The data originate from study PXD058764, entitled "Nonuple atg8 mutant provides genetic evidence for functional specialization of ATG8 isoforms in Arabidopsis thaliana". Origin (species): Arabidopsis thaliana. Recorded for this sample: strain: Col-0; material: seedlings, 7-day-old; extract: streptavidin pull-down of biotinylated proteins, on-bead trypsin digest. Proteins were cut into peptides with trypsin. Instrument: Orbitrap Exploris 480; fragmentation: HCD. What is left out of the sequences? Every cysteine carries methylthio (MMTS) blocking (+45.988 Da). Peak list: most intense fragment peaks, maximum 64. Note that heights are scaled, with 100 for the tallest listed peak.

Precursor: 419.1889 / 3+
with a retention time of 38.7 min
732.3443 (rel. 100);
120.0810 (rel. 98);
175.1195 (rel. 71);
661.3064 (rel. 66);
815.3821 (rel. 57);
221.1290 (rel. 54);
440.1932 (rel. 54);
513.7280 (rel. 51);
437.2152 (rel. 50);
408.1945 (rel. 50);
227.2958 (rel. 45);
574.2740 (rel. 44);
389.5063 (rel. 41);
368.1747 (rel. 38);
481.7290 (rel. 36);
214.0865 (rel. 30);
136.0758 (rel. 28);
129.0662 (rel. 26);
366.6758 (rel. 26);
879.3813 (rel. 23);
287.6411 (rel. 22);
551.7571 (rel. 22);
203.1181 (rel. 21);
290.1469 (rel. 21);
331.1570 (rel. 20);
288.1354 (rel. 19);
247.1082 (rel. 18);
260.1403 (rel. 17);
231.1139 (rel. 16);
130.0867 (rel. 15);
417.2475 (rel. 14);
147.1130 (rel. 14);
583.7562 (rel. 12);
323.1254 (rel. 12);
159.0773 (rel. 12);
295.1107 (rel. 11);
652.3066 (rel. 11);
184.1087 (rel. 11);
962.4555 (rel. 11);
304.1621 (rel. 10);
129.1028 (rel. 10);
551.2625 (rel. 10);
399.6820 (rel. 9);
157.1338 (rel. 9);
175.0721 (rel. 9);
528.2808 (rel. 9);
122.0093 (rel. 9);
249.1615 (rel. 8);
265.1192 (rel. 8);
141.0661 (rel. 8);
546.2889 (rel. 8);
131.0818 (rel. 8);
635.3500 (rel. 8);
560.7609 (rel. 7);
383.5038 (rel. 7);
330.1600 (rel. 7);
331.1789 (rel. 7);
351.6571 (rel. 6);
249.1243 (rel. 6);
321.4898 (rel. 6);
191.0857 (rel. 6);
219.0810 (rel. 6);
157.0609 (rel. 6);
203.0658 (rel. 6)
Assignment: AGTFM[Oxidation]ASHFDR
Posterior probability: 0.99
Could also be: -
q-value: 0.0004 | Stretches of unproven order: A1-G2
Fragment matches: 732.3443 (y6) | 120.0810 (immonium F) | 175.1195 (y1) | 661.3064 (y5) | 815.3821 (y7-CH4SO) | 221.1290 (internal-TF-CO) | 440.1932 (y7++) | 513.7280 (y8++) | 437.2152 (y3) | 408.1945 (y7-CH4SO++) | 574.2740 (y4) | 481.7290 (y8-CH4SO++) | 129.0662 (b2) | 366.6758 (y6++) | 879.3813 (y7) | 287.6411 (y4++) | 290.1469 (y2) | 331.1570 (y5++) | 231.1139 (internal-TF-H2O) | 583.7562 (y10-H2O++) | 159.0773 (internal-GT) | 295.1107 (internal-FM[Oxidation]) | 962.4555 (y8-CH4SO) | 141.0661 (internal-GT-H2O) | 131.0818 (internal-GT-CO) | 249.1243 (internal-TF) | 191.0857 (internal-M[Oxidation]A-CO) | 219.0810 (internal-M[Oxidation]A)